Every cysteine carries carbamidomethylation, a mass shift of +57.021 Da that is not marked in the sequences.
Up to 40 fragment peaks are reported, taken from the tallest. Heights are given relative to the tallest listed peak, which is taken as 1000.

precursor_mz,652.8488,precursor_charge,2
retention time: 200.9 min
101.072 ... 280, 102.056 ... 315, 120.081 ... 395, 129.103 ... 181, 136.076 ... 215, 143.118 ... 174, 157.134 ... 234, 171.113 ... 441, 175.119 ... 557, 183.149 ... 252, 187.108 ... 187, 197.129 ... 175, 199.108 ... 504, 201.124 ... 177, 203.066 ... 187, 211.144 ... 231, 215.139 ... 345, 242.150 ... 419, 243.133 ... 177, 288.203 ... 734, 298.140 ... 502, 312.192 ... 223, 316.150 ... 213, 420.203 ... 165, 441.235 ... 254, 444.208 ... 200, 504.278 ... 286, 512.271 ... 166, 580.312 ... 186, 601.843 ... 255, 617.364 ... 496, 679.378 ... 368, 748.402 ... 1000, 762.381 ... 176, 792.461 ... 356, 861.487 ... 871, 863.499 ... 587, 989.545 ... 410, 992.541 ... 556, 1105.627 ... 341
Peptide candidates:
  DSLQLMLTDLR (almost certain, 99%)
Modified residues: none
Formula: C55H97N15O19S
Share of listed intensity explained: 42%
Specificity: one end was not made by the enzyme
Stretches of unproven order: D1-S2, T8-D9
Ions assigned: immonium Q at 101.07; y1 at 175.12; b2 at 203.07; y2 at 288.20; b3-H2O at 298.14; b3 at 316.15; b4 at 444.21; y4 at 504.28; y5 at 617.36; y6 at 748.40; y7 at 861.49; y8 at 989.55

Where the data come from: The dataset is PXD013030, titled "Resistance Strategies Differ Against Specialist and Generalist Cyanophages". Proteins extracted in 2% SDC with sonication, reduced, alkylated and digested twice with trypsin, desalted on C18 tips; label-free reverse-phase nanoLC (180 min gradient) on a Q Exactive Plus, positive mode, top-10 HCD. Recorded for this sample: organism: Synechococcus; treatment: cyanophage infection. Digestion: trypsin. Fragmented by HCD.